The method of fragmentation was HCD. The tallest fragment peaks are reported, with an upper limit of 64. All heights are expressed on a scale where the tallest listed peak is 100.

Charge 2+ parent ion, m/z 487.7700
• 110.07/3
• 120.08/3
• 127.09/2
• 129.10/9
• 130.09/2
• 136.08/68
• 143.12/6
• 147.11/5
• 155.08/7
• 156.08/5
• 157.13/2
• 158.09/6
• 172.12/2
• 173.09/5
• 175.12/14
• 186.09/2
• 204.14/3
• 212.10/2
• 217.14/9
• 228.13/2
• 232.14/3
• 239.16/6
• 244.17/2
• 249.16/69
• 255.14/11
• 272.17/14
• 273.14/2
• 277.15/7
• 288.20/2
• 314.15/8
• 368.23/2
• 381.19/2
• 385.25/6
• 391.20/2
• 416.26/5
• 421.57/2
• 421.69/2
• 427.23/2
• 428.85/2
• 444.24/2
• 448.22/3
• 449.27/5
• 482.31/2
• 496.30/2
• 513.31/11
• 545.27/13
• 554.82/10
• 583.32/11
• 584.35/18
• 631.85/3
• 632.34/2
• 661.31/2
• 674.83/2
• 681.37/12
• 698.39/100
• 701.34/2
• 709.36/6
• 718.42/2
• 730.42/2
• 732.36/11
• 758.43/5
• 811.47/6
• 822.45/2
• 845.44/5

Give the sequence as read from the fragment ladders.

For the precursor at m/z 487.7700 in charge state 2+, the neutral mass is 973.525 Da.

With water plus a proton (19.018) as the starting point, the y ladder from the C-terminus reads:
y1 175.12: +156.10 = R
y2 272.17: +97.05 = P
y3 385.25: +113.08 = L/I
y4 513.31: +128.06 = Q
y5 584.35: +71.04 = A
y6 698.39: +114.04 = N
y7 811.47: +113.08 = L/I
The whole peptide (MH+) lies 163.06 above the last y ion, matching Y

b series, read from the N-terminus, starting from a proton (1.007):
b2 277.15: +276.14 = a gap consistent with L/I + Y
b3 391.20: +114.05 = N

The spectrum matches YINAQLPR, whose calculated mass is 973.535 Da. Telling L from I takes more than these masses.

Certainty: 0.90
Fragment assignments: immonium Y = 136.08, y1-NH3 = 158.09, y1 = 175.12, internal NA = 186.09, internal IN = 228.13, a2 = 249.16, y2-NH3 = 255.14, y2 = 272.17, b2 = 277.15, internal NAQ = 314.15, y3-NH3 = 368.23, y3 = 385.25, b3 = 391.20, internal INAQ = 427.23, y4 = 513.31, y5 = 584.35, y6-NH3 = 681.37, y6 = 698.39, y7 = 811.47